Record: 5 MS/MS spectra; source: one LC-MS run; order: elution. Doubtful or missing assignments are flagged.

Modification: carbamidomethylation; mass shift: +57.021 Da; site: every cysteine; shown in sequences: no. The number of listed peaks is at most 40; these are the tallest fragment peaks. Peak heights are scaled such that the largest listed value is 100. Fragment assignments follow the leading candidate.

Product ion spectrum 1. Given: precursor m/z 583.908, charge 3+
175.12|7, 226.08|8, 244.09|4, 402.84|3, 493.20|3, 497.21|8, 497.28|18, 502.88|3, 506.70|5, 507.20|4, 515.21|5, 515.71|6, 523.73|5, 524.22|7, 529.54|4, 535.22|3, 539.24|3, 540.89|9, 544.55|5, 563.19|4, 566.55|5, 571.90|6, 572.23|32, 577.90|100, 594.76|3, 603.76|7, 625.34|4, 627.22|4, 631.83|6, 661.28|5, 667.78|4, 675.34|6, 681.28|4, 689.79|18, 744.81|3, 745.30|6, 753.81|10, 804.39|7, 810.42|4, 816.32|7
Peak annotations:
* 175.12 = y1
* 497.28 = y4
* 625.34 = y5
* 810.42 = y7
* 603.76 = y10^2
* 661.28 = y11^2
* 689.79 = y12^2
* 753.81 = y13^2
* 502.88 = y13^3
* 540.89 = y14^3
* 244.09 = b2
* 594.76 = y10-H2O^2
* 681.28 = y12-NH3^2
* 744.81 = y13-H2O^2
* 745.30 = y13-NH3^2
* 226.08 = b2-H2O
* 577.90 = p-H2O^3
Ranked matches:
- ENQGDETQGQQPPQR and a calcium ion in place of two protons (+37.947 Da), position not fixed by the fragments, probability 90%
Protein: Y-box-binding protein 1 (Ybx1, P62960)

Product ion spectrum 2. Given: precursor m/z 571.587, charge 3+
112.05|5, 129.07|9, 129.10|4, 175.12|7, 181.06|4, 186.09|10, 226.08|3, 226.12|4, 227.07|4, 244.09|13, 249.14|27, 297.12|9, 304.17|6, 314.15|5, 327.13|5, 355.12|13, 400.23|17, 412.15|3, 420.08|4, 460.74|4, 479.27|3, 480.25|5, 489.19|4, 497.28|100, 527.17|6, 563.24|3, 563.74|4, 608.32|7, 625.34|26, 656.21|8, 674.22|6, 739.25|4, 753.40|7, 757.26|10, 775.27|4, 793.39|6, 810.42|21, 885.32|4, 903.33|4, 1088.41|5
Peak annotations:
* 175.12 = y1
* 400.23 = y3
* 497.28 = y4
* 249.14 = y4^2
* 625.34 = y5
* 753.40 = y6
* 810.42 = y7
* 244.09 = b2
* 674.22 = b6
* 775.27 = b7
* 903.33 = b8
* 1088.41 = b10
* 479.27 = y4-H2O
* 480.25 = y4-NH3
* 608.32 = y5-NH3
* 793.39 = y7-NH3
* 226.08 = b2-H2O
* 227.07 = b2-NH3
* 355.12 = b3-H2O
* 412.15 = b4-H2O
* 527.17 = b5-H2O
* 656.21 = b6-H2O
* 757.26 = b7-H2O
* 885.32 = b8-H2O
* 186.09 = int QG
* 226.12 = int QP
* 314.15 = int QGQ
Ranked matches:
- ENQ[+0.9840]GDETQGQQPPQR, probability 85%
- EN[+0.9840]QGDETQGQQPPQR, probability 10%
Bonds covered: 9 of 14
Protein: Y-box-binding protein 1 (Ybx1, P62960)
Order not fixed by the main ion series: E1-N2, Q3-E6, P13-Q14

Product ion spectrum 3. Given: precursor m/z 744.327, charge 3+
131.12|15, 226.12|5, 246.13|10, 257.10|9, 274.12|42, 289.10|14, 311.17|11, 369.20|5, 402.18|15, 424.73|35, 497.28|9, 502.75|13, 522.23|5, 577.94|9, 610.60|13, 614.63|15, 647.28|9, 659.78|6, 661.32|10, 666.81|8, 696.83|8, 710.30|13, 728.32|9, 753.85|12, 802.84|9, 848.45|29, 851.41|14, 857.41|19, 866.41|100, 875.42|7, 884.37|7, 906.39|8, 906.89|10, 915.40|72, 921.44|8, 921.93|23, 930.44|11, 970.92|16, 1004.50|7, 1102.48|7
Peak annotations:
* 369.20 = y3
* 848.45 = y7
* 424.73 = y7^2
* 1102.48 = y9
* 659.78 = y11^2
* 710.30 = y12^2
* 802.84 = y14^2
* 915.40 = y16^2
* 610.60 = y16^3
* 274.12 = b2
* 402.18 = b3
* 1004.50 = y9-H3PO4
* 502.75 = y9-H3PO4^2
* 661.32 = y12-H3PO4^2
* 696.83 = y13-H3PO4^2
* 753.85 = y14-H3PO4^2
* 866.41 = y16-H3PO4^2
* 906.39 = y16-H2O^2
* 906.89 = y16-NH3^2
* 930.44 = y17-H3PO4^2
* 970.92 = y17-NH3^2
* 246.13 = a2
* 226.12 = int QP
* 289.10 = int CQ
Ranked matches:
- LCQPQNATTDSS[+79.9663]PPREHGR, probability 85%
- LCQPQNATTDS[+79.9663]SPPREHGR, probability 10%
Bonds covered: 8 of 18
Protein: RNA polymerase II elongation factor ELL (Ell, O08856)
Order not fixed by the main ion series: L1-C2, P4-Q5, N6-A7, T9-D10, S11-S12, P13-E16, H17-R19

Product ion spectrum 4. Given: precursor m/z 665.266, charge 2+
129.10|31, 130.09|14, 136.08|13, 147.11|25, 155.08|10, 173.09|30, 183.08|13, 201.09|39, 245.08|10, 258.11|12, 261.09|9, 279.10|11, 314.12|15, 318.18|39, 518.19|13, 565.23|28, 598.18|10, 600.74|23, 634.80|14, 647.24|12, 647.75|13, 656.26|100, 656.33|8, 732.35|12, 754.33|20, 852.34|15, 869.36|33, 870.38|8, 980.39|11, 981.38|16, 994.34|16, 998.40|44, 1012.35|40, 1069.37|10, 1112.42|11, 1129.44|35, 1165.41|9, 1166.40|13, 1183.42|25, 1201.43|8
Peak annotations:
* 147.11 = y1
* 318.18 = y3
* 732.35 = y7
* 998.40 = y9
* 1129.44 = y10
* 565.23 = y10^2
* 600.74 = y11^2
* 201.09 = b2
* 598.18 = b5
* 1012.35 = b9
* 1069.37 = b10
* 1183.42 = b11
* 129.10 = y1-H2O
* 130.09 = y1-NH3
* 980.39 = y9-H2O
* 981.38 = y9-NH3
* 1112.42 = y10-NH3
* 183.08 = b2-H2O
* 314.12 = b3-H2O
* 994.34 = b9-H2O
* 1165.41 = b11-H2O
* 1166.40 = b11-NH3
* 173.09 = a2
* 656.26 = p-H2O^2
Ranked matches:
- EAMEDGEIDGNK plus a sodium ion in place of a proton (+21.982 Da), site not determined, probability 90%
Protein: Nucleolin (Ncl, P09405)

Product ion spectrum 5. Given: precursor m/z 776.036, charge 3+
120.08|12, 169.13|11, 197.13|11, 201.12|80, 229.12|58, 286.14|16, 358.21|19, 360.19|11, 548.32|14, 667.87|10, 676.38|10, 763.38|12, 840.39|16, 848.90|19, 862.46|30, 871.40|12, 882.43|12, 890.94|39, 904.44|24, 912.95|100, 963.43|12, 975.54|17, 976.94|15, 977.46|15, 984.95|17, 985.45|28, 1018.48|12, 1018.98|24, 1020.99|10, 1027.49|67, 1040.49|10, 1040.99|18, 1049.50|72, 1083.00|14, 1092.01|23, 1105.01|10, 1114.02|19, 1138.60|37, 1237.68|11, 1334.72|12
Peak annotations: -
Ranked matches: none found

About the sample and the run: Organism(s): Mus musculus. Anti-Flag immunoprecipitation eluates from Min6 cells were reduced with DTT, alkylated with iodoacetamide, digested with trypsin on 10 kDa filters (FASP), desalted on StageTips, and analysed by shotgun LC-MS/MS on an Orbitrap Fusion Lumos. Conditions of this sample: strain: Min6; material: pancreatic beta cell line cells; treatment: anti-Flag pull-down; extract: Flag immunoprecipitation eluate. Proteolytic enzyme: trypsin. Instrument: Orbitrap Fusion Lumos; fragmentation: HCD.